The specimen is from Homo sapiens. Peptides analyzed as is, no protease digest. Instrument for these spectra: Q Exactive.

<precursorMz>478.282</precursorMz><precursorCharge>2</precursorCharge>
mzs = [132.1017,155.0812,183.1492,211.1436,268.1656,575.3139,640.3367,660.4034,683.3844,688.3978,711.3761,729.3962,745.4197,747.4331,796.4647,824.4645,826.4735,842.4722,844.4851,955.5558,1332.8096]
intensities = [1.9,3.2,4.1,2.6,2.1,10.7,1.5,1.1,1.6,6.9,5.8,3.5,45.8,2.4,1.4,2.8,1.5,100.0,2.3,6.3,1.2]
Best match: LPGISREAL
How sure: 99%
Close rivals: -
Chemical formula: C42H74N12O13
Monoisotopic mass: 954.5498 Da
Backbone bonds with an ion: 5 of 8
Protein: Mitogen-activated protein kinase 6 (MAPK6, Q16659)
Position in protein: 282-290
Taxon: Homo sapiens
Order not fixed by the main ion series: S5-A8
Peak annotations: 132.1017 y1, 155.0812 int PG, 183.1492 a2, 211.1436 b2, 268.1656 b3, 575.3139 y5, 640.3367 int PGISRE, 688.3978 y6, 745.4197 y7, 796.4647 a8, 824.4645 b8, 842.4722 y8, 955.5558 parent